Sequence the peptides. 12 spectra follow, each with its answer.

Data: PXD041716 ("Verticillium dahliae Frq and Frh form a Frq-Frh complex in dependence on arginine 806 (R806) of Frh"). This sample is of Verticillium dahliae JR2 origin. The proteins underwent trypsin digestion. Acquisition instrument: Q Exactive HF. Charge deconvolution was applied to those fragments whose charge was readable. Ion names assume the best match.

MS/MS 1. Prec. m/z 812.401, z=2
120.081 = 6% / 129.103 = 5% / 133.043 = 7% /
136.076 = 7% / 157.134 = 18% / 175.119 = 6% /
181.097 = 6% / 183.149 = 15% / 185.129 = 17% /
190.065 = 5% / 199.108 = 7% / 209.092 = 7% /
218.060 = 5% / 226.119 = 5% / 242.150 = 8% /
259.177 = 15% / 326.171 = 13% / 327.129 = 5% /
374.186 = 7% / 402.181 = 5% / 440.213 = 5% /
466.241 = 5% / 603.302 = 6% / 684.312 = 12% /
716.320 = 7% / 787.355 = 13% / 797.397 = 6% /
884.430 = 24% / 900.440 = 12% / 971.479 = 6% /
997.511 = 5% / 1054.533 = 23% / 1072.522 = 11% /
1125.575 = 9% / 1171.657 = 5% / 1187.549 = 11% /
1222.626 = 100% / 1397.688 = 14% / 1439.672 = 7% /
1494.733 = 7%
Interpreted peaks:
- 120.081: imm F
- 133.043: imm C(cam)
- 157.134: a2
- 175.119: y1
- 185.129: b2
- 190.065: int(GC(cam)-CO)
- 218.060: int(GC(cam))
- 226.119: int(PAG)
- 242.150: b3
- 374.186: a4
- 402.181: b4
- 466.241: y4
- 603.302: y12-NH3²⁺
- 684.312: y6
- 797.397: y7
- 884.430: y8
- 997.511: y9
- 1054.533: y10
- 1125.575: y11
- 1222.626: y12
- 1439.672: y14
Plausible peptides: {"AIGC(cam)PAGLSISMFSGR": "99%"}

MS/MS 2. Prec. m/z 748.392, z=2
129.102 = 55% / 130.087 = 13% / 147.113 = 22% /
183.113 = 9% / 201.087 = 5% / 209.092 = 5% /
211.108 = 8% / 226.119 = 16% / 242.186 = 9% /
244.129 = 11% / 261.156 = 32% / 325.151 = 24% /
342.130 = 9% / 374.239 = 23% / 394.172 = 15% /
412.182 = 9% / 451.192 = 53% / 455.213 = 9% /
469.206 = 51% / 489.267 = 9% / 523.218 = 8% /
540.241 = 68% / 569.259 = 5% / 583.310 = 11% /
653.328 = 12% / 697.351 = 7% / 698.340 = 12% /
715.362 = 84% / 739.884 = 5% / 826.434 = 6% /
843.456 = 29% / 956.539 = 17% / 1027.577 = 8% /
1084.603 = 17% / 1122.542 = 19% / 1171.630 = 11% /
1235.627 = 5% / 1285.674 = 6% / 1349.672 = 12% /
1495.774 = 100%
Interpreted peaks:
- 129.102: y1-H2O
- 130.087: y1-NH3
- 147.113: y1
- 183.113: a2
- 211.108: b2
- 242.186: int(LK)
- 244.129: y2-NH3
- 261.156: y2
- 325.151: b3
- 342.130: int(PED)
- 374.239: y3
- 394.172: b4-H2O
- 412.182: b4
- 451.192: b5-H2O
- 455.213: int(PEDL)
- 469.206: b5
- 489.267: y4
- 523.218: b6-NH3
- 540.241: b6
- 569.259: int(PEDLN)
- 653.328: b7
- 697.351: y6-H2O
- 698.340: y6-NH3
- 715.362: y6
- 739.884: precursor-NH3²⁺
- 826.434: y7-NH3
- 843.456: y7
- 956.539: y8
- 1027.577: y9
- 1084.603: y10
- 1122.542: b11
- 1171.630: y11
- 1235.627: b12
- 1285.674: y12
- 1349.672: b13
- 1495.774: precursor
Plausible peptides: {"(pyro)-QVNSGALKPEDLNK": "99%"}

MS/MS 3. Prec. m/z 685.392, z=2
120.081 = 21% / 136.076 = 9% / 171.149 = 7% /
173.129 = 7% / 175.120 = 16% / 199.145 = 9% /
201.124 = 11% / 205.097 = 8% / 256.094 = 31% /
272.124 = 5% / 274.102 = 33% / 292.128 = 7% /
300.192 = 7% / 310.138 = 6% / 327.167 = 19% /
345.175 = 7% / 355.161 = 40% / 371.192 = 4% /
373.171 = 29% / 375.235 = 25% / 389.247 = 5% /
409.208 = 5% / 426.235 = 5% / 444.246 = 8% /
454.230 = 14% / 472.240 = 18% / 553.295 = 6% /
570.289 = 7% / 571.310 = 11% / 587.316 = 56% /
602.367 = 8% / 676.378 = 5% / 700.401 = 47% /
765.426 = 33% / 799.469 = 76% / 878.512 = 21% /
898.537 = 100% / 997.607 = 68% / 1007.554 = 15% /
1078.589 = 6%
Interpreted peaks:
- 171.149: int(VV-CO)
- 173.129: int(TV-CO)
- 175.120: y1
- 199.145: int(VV)
- 201.124: int(TV)
- 256.094: b3-H2O
- 274.102: b3
- 300.192: int(TVV)
- 345.175: a4
- 355.161: b4-H2O
- 373.171: b4
- 375.235: y3
- 444.246: a5
- 454.230: b5-H2O
- 472.240: b5
- 553.295: b6-H2O
- 570.289: y5-NH3
- 571.310: b6
- 587.316: y5
- 676.378: precursor-H2O²⁺
- 700.401: y6
- 799.469: y7
- 898.537: y8
- 997.607: y9
Plausible peptides: {"GDTVVVVLPDSIR": "90%"}

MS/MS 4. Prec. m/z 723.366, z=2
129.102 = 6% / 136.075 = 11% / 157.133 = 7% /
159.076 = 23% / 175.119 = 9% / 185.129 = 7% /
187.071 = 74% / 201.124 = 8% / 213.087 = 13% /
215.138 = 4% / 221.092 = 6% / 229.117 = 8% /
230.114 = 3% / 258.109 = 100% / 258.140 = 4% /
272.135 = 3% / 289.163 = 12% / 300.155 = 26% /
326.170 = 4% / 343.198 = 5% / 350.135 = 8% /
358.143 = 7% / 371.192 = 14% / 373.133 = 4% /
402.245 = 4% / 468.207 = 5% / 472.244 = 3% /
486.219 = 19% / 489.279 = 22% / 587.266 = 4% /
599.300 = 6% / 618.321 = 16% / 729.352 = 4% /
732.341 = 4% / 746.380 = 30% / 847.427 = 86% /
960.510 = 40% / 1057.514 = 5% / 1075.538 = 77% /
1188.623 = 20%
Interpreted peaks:
- 157.133: int(AL-CO)
- 159.076: a2
- 175.119: y1
- 185.129: int(AL)
- 187.071: b2
- 201.124: int(SI)
- 215.138: int(IT)
- 229.117: int(LD)
- 230.114: a3
- 258.109: b3
- 272.135: y2-NH3
- 289.163: y2
- 300.155: int(ALD)
- 343.198: a4
- 371.192: b4
- 402.245: y3
- 468.207: b5-H2O
- 486.219: b5
- 489.279: y4
- 599.300: b6
- 618.321: y5
- 729.352: y6-NH3
- 746.380: y6
- 847.427: y7
- 960.510: y8
- 1075.538: y9
- 1188.623: y10
Plausible peptides: {"DAALDITQESINR": "99%"}

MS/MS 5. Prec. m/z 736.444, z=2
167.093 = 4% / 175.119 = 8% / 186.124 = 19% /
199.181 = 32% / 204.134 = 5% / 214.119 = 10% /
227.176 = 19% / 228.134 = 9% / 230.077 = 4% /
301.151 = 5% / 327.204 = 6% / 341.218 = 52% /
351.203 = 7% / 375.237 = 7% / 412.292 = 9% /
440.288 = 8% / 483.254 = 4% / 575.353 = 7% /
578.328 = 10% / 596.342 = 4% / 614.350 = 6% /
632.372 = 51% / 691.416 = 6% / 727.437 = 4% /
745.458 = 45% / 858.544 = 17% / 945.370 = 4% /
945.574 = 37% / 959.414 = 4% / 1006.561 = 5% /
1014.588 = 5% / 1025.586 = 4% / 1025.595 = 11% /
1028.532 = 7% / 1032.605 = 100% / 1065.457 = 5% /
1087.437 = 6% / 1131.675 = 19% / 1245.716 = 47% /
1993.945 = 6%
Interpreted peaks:
- 175.119: y1
- 186.124: int(NV-CO)
- 199.181: a2
- 214.119: int(NV)
- 227.176: b2
- 228.134: int(IN)
- 301.151: int(NVS)
- 327.204: int(INV)
- 341.218: b3
- 375.237: y3
- 412.292: a4
- 440.288: b4
- 575.353: y5
- 596.342: b6-H2O
- 614.350: b6
- 632.372: y6
- 727.437: b7
- 745.458: y7
- 858.544: y8
- 945.574: y9
- 1014.588: y10-H2O
- 1032.605: y10
- 1131.675: y11
- 1245.716: y12
Plausible peptides: {"IINVSSILGSISLR": "99%"}

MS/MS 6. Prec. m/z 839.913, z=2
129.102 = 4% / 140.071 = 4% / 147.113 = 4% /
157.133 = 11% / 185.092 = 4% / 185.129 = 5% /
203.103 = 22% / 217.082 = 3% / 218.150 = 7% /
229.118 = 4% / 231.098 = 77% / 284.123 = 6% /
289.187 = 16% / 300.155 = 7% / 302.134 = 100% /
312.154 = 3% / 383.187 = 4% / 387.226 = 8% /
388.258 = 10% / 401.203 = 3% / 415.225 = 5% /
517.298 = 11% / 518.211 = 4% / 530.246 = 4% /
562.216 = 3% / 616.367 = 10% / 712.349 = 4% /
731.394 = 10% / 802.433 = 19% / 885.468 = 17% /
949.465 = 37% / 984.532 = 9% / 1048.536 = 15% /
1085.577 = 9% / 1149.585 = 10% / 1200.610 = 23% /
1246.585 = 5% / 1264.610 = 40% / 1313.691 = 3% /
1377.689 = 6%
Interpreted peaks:
- 129.102: y1-H2O
- 147.113: y1
- 157.133: int(AI-CO)
- 185.129: int(AI)
- 203.103: a2
- 217.082: int(DT)
- 218.150: y2
- 229.118: int(ID)
- 231.098: b2
- 284.123: b3-H2O
- 289.187: y3
- 300.155: int(AID)
- 302.134: b3
- 388.258: y4
- 401.203: int(AIDT)
- 517.298: y5
- 530.246: b5
- 616.367: y6
- 712.349: b7-H2O
- 731.394: y7
- 802.433: y8
- 885.468: y9-CH4SO
- 949.465: y9
- 984.532: y10-CH4SO
- 1048.536: y10
- 1149.585: y11
- 1200.610: y12-CH4SO
- 1264.610: y12
- 1313.691: y13-CH4SO
- 1377.689: y13
Plausible peptides: {"TEAIDTVM(ox)ADVEVAAK": "99%"}

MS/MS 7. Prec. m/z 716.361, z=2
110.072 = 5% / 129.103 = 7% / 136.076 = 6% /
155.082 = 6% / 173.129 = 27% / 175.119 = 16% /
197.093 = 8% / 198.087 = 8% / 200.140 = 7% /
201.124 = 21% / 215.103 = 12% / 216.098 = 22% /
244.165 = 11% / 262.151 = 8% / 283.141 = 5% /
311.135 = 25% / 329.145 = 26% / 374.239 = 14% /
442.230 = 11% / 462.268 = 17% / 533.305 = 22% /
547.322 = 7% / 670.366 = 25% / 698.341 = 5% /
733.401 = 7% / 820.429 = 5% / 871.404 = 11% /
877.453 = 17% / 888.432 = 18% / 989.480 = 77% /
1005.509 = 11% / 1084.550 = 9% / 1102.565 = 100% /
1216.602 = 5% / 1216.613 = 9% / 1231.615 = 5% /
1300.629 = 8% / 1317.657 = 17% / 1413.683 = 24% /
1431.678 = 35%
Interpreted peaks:
- 173.129: a2
- 175.119: y1
- 198.087: int(AGS-H2O)
- 201.124: b2
- 216.098: int(AGS)
- 283.141: int(PGAG)
- 547.322: y5
- 733.401: y6
- 820.429: y7
- 877.453: y8
- 1005.509: y10
- 1084.550: y11-H2O
- 1102.565: y11
- 1231.615: y12
Plausible peptides: {"TVEPGAGSWASTLR": "90%"}

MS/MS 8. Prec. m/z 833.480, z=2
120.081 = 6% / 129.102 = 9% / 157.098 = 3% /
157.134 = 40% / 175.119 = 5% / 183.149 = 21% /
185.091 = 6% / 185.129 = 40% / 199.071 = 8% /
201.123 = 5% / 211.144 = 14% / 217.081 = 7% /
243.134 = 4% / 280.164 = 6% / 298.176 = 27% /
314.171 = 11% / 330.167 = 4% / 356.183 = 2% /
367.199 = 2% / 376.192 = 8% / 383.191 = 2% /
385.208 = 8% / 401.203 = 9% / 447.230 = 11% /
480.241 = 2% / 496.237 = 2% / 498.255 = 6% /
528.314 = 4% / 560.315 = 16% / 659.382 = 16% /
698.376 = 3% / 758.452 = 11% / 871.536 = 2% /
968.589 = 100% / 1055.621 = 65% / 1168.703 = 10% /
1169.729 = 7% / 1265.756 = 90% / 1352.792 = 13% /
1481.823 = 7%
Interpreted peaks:
- 157.098: int(SP-CO)
- 157.134: a2
- 175.119: y1
- 183.149: int(PI-CO)
- 185.091: int(SP)
- 185.129: b2
- 199.071: int(ES-H2O)
- 201.123: int(IS)
- 211.144: int(PI)
- 217.081: int(ES)
- 243.134: int(LE)
- 280.164: int(SPI-H2O)
- 298.176: int(SPI)
- 314.171: b3
- 330.167: int(LES)
- 376.192: y3
- 383.191: b4-H2O
- 385.208: int(SPIS)
- 401.203: b4
- 447.230: y4
- 480.241: b5-H2O
- 498.255: b5
- 528.314: y10²⁺
- 560.315: y5
- 659.382: y6
- 698.376: b7
- 758.452: y7
- 871.536: y8
- 968.589: y9
- 1055.621: y10
- 1168.703: y11
- 1265.756: y12
- 1352.792: y13
- 1481.823: y14
Plausible peptides: {"ALESPISPIVVLASNR": "99%"}

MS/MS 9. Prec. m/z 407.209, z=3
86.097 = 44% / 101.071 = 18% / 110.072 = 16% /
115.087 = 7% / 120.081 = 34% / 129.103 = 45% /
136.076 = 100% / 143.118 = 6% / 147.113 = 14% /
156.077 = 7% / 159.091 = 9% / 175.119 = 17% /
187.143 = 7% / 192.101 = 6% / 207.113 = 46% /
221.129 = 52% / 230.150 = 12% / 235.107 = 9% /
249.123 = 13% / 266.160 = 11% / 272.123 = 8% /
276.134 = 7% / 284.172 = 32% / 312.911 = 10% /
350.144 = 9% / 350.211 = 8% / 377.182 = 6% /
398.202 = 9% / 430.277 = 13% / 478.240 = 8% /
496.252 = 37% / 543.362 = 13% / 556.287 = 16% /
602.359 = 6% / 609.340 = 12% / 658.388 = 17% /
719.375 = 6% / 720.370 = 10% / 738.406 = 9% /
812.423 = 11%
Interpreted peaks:
- 86.097: imm L/I
- 101.071: imm Q
- 110.072: imm H
- 120.081: imm F
- 129.103: y1-H2O
- 136.076: imm Y
- 147.113: y1
- 207.113: a2
- 221.129: int(TF-CO)
- 235.107: b2
- 249.123: int(TF)
- 266.160: y2-H2O
- 276.134: int(FQ)
- 284.172: y2
- 350.144: int(PDH)
- 377.182: int(TFQ)
- 478.240: y4-H2O
- 496.252: y4
- 609.340: y5
- 719.375: y6-H2O
- 720.370: y6-NH3
Plausible peptides: {"AYTFQLPDHK": "99%"}

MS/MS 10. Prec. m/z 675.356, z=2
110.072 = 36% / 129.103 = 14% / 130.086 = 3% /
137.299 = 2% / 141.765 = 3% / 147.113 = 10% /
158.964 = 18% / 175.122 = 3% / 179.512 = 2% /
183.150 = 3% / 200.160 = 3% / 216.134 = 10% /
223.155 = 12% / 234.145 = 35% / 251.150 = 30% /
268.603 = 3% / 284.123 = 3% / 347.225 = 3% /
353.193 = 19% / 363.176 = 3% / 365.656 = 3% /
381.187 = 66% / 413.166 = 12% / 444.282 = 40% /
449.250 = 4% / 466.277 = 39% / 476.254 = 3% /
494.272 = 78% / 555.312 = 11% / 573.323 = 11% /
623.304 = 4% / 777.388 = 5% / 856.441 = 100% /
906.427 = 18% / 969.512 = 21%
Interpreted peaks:
- 110.072: imm H
- 129.103: y1-H2O
- 130.086: y1-NH3
- 147.113: y1
- 216.134: a3
- 223.155: int(HL-CO)
- 234.145: y2
- 251.150: int(HL)
- 284.123: int(PAD)
- 347.225: y3
- 353.193: a4
- 363.176: b4-H2O
- 381.187: b4
- 413.166: int(PADE)
- 444.282: y4
- 466.277: a5
- 476.254: b5-H2O
- 494.272: b5
- 555.312: y5-H2O
- 573.323: y5
- 623.304: int(PADEPI)
- 777.388: b8
- 856.441: y8
- 906.427: b9
- 969.512: y9
Plausible peptides: {"SGVHLPADEPISK": "99%"}

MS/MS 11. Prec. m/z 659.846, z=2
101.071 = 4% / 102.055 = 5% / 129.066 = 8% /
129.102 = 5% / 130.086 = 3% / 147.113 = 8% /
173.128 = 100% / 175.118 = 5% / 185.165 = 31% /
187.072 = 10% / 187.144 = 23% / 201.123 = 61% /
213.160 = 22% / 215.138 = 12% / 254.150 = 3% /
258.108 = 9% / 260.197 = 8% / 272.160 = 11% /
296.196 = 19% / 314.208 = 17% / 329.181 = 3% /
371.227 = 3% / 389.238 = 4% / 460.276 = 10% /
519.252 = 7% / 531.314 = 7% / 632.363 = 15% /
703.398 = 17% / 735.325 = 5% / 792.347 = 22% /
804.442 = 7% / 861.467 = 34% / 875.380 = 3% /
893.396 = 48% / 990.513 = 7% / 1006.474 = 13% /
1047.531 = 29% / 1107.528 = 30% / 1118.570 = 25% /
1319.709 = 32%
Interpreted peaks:
- 101.071: int(AG-CO)
- 102.055: imm E
- 129.066: int(AG)
- 129.102: y1-H2O
- 130.086: y1-NH3
- 147.113: y1
- 173.128: a2
- 187.072: int(GE)
- 201.123: b2
- 254.150: b3-H2O
- 258.108: int(AGE)
- 260.197: y2
- 272.160: b3
- 329.181: b4
- 371.227: y3-H2O
- 389.238: y3
- 460.276: y4
- 531.314: y5
- 632.363: y6
- 703.398: y7
- 804.442: y8
- 861.467: y9
- 990.513: y10
- 1047.531: y11
- 1118.570: y12
Plausible peptides: {"SLAGEGTATAAEIK": "99%"}

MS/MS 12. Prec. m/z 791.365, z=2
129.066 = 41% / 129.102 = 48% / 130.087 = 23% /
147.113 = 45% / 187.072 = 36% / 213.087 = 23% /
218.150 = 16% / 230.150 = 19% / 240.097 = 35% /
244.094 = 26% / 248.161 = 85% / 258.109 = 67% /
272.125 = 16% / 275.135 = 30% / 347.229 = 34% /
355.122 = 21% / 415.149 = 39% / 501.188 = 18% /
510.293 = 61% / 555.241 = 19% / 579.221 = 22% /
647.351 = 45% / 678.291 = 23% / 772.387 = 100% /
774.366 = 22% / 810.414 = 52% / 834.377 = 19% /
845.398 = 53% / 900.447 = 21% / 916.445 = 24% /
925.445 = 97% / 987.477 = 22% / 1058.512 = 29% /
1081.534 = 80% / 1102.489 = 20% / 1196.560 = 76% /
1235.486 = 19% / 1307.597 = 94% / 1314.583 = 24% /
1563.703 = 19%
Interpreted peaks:
- 129.066: b2
- 129.102: y1-H2O
- 130.087: y1-NH3
- 147.113: y1
- 187.072: int(GE)
- 230.150: y2-H2O
- 240.097: b3-H2O
- 244.094: int(QD)
- 248.161: y2
- 258.109: b3
- 272.125: int(DGV)
- 347.229: y3
- 510.293: y4
- 579.221: int(DYHY)
- 647.351: y5
- 810.414: y6
- 925.445: y7
- 1081.534: y9
- 1196.560: y10
- 1235.486: b11
- 1307.597: y11-NH3
Plausible peptides: {"AGEQDGVDYHYVTK": "99%"}